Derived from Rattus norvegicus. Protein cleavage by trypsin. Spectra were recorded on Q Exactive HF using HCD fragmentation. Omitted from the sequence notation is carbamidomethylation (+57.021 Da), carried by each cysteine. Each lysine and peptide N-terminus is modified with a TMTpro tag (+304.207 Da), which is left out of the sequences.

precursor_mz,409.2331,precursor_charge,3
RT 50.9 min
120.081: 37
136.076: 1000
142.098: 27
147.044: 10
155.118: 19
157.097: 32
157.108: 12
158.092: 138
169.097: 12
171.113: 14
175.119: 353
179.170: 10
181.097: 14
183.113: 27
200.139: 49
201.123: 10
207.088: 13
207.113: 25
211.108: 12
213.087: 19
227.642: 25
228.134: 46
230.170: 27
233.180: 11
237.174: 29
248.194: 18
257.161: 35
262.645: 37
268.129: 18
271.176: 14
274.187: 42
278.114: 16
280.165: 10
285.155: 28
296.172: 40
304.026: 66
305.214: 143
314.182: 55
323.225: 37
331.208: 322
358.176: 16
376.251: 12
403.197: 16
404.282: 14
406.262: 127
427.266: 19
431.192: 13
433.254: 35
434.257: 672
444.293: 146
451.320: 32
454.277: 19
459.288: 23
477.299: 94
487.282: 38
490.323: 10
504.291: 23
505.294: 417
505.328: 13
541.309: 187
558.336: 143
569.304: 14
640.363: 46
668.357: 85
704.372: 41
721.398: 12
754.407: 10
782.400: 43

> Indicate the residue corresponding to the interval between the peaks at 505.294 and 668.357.
Gap 163.063: tyrosine (Y), residue mass 163.063.

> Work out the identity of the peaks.
y1 +R: 175.12
y2 +V: 274.19
y3 +G: 331.21
y4 +L: 444.29
y5 +N: 558.34
y6 +Y: 721.40
b1 +E: 434.26
b2 +A: 505.29
b3 +Y: 668.36
b4 +N: 782.40
y1-H2O: 157.11
y1-NH3: 158.09
y2-NH3: 257.16
y3-NH3: 314.18
y4-NH3: 427.27
y5-NH3: 541.31
y6-NH3: 704.37
b2-H2O: 487.28
a1: 406.26
a2: 477.30
a3: 640.36
a4: 754.41
int GV: 157.10
int LG: 171.11
int NL-CO: 200.14
int NL: 228.13
int YN: 278.11
int NLG: 285.16
imm Y: 136.08
tag ion: 305.21

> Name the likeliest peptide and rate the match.
EAYNLGVR (firm, 99%)

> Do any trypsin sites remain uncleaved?
No, none.

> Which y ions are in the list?
y1, y2, y3, y4, y5 and y6.

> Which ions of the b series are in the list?
b1, b2, b3 and b4.